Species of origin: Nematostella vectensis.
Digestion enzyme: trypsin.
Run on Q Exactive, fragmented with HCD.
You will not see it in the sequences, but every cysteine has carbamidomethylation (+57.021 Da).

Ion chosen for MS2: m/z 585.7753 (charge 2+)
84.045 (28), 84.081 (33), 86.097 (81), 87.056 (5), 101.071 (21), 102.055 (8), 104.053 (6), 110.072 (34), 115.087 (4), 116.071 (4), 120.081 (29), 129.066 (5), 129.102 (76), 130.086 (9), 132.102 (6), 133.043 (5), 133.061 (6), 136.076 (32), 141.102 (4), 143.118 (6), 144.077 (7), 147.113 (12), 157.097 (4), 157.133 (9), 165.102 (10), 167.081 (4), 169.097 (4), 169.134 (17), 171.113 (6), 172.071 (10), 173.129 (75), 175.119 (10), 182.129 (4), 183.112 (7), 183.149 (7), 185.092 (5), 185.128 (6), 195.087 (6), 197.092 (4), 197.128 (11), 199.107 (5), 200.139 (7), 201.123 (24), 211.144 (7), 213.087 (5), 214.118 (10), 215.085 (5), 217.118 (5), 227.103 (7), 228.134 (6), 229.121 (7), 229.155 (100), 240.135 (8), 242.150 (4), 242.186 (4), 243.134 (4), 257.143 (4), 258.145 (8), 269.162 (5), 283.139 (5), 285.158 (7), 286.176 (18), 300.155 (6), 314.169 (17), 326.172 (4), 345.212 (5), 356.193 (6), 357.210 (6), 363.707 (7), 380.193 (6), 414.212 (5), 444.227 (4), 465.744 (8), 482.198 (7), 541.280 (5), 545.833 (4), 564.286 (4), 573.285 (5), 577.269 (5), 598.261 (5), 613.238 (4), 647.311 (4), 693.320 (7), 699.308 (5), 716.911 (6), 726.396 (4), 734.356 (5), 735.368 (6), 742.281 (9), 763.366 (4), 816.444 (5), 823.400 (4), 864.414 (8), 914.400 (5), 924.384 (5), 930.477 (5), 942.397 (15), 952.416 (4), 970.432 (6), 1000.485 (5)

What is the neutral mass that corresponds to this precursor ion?
1169.536 Da, the result of (m/z minus 1.00728) times 2.

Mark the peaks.
Imm-E-H2O (84.045); Imm-L/I (86.097); Imm-E (102.055); Imm-M (104.053); Imm-H (110.072); y1 (132.102); a2 (173.129); b2-H2O (183.112); b2 (201.123); y2-H2O (211.144); y2 (229.155); y6 (573.285); prec-NH3++ (577.269); b5 (598.261); b6 (699.308); a9 (914.400); b9-H2O (924.384); b9 (942.397); y9-H2O (952.416); y9 (970.432)

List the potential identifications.
TVEMHTGGEPL
How sure: almost certain

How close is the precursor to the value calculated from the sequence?
Calculated m/z: 585.7766; error: -2.2 ppm.

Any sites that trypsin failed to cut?
Zero.